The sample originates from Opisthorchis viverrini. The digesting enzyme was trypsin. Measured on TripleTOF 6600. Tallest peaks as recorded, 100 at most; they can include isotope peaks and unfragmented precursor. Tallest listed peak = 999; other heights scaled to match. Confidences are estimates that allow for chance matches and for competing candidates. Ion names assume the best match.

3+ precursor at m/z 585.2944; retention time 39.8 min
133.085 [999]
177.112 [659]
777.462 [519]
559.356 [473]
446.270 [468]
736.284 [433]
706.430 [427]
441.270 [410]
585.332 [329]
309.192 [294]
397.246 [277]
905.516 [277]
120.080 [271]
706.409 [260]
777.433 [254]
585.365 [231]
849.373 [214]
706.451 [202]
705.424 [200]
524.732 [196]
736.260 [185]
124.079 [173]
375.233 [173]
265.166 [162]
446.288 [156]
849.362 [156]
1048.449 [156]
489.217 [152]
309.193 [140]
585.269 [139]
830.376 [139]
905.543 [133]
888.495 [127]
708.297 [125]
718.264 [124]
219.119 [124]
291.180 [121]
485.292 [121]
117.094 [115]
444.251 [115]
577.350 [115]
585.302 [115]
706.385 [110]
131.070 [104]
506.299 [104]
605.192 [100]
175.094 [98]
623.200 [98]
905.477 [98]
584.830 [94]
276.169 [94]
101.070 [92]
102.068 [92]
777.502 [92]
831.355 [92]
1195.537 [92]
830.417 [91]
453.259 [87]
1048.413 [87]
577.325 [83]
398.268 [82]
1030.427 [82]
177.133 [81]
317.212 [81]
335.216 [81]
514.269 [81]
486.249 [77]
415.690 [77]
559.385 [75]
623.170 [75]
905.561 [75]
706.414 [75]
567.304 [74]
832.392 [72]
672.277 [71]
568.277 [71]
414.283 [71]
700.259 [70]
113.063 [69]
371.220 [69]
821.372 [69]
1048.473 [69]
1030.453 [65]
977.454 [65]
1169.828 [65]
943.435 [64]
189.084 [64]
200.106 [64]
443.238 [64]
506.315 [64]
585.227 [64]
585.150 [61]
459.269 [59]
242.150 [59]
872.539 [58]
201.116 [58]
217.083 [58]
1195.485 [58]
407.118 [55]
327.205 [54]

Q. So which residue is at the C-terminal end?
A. Arginine (R)

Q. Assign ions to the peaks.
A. 276.169 (y2); 375.233 (y3); 446.270 (y4); 559.356 (y5); 706.430 (y6); 777.462 (y7); 905.516 (y8); 453.259 (y8(2+)); 217.083 (b2); 623.200 (b6); 736.284 (b7); 849.362 (b8); 1048.473 (b10); 1195.537 (b11); 888.495 (y8-NH3); 444.251 (y8-H2O(2+)); 605.192 (b6-H2O); 718.264 (b7-H2O); 831.355 (b8-H2O); 1030.453 (b10-H2O); 189.084 (a2); 821.372 (a8); 585.302 (prec(3+)); 101.070 (imm Q); 120.080 (imm F)

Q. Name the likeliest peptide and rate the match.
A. SEM(+15.99)SGDLLQAFLAVTR
ID confidence: 99%